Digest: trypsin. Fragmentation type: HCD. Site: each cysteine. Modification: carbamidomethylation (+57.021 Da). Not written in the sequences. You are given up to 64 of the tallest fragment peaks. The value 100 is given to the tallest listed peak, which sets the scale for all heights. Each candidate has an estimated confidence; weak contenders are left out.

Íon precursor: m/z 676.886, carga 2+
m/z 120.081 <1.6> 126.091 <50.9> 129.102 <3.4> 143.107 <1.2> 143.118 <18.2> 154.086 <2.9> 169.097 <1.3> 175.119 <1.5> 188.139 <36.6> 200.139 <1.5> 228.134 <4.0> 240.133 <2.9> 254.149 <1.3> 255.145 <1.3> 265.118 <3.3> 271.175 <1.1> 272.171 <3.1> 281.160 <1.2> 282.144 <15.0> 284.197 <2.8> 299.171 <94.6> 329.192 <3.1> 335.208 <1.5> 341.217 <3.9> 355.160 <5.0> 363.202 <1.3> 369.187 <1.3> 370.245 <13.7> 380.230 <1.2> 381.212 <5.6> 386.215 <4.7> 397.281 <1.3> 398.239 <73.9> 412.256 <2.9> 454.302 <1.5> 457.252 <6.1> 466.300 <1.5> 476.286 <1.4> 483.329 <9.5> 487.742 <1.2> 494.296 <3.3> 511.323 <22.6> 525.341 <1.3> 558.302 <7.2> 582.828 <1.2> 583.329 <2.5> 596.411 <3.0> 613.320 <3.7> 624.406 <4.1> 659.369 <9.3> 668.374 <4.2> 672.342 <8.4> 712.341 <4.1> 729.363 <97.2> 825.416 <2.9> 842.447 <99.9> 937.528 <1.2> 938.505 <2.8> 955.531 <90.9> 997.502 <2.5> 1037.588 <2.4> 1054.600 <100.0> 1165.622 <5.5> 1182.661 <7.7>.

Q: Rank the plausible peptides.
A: (+42.01)-KQVILGNTAGGPR [very strong]

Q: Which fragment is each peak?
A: 1054.600 (y11); 842.447 (y9); 729.363 (y8); 299.171 (b2); 955.531 (y10); 398.239 (b3); 511.323 (b4); 143.118 (a1); 282.144 (b2-17); 370.245 (a3); 483.329 (a4); 672.342 (y7); 1182.661 (y12); 558.302 (y6); 457.252 (y5); 381.212 (b3-17); 1165.622 (y12-17); 386.215 (y4); 668.374 (precursor-17(2+)); 712.341 (y8-17); 624.406 (b5); 228.134 (int. QV); 341.217 (b6(2+)); 494.296 (b4-17); 329.192 (y3); 272.171 (y2); 596.411 (a5); 825.416 (y9-17); 938.505 (y10-17); 284.197 (int. ILG); 200.139 (int. QV-28); 454.302 (int. QVIL); 175.119 (y1); 369.187 (y4-17); 255.145 (y2-17); 380.230 (b3-18); 582.828 (y12-18(2+)); 281.160 (b2-18); 937.528 (y10-18); 271.175 (a2)

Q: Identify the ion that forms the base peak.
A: m/z 1054.600 is identified as y11, representing the last 11 residues (VILGNTAGGPR), charge 1+.

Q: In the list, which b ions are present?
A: b2, b3, b4, b5 and b6.

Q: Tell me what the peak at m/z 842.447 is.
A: The ion y9 accounts for m/z 842.447: the last 9 residues (LGNTAGGPR), charge 1+.

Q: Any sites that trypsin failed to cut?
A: 1, namely after K1.